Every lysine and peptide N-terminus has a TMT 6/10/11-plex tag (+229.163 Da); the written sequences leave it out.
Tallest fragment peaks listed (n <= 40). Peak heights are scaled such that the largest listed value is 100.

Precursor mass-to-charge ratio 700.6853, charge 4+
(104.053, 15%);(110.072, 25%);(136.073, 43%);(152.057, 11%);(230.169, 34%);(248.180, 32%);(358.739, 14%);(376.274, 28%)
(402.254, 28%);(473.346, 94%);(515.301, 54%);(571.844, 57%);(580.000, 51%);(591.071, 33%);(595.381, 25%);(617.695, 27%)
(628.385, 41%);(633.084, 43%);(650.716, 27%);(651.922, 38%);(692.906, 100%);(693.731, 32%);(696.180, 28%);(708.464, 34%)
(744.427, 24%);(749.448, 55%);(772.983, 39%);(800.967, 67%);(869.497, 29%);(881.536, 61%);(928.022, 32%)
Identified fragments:
- y1 +K, 376.274
- y4 2+ +LKV, 473.346
- y6 2+ +ED, 595.381
- y7 2+ +I, 651.922
- y8 2+ +L, 708.464
- y9 2+ +E, 772.983
- b2 2+ +KE, 358.739
- b3 2+ +S, 402.254
- b5 2+ +PE, 515.301
- b6 2+ +L, 571.844
- b7 2+ +L, 628.385
- b8 2+ +E, 692.906
- b9 2+ +L, 749.448
- b12 2+ +IED, 928.022
- precursor-H2O 4+, 696.180
- intact tag, 230.169
Assignment: KESPELLELIEDLKVK
Confidence in the match: 0.99
Mods: only the fixed ones; Elemental formula: C117[13C]16H227N23[15N]4O36; Calculated monoisotopic mass: 2798.7180 Da; Bond coverage: 10 of 15; Measured neutral mass: 2798.712 Da

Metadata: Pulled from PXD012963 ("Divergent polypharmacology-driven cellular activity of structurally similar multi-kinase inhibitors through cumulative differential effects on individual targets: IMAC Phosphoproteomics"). Sample species: Homo sapiens. Conditions of this sample: strain: NCI-H1155; material: cells; health: lung cancer cell line; dose: 1 µM; time: 3 h; extract: IMAC phosphopeptide enrichment; tmt channels: DMSO vehicle, foretinib, cabozantinib (duplicates each). The protein sample was treated with trypsin for digestion. Recorded on Q Exactive.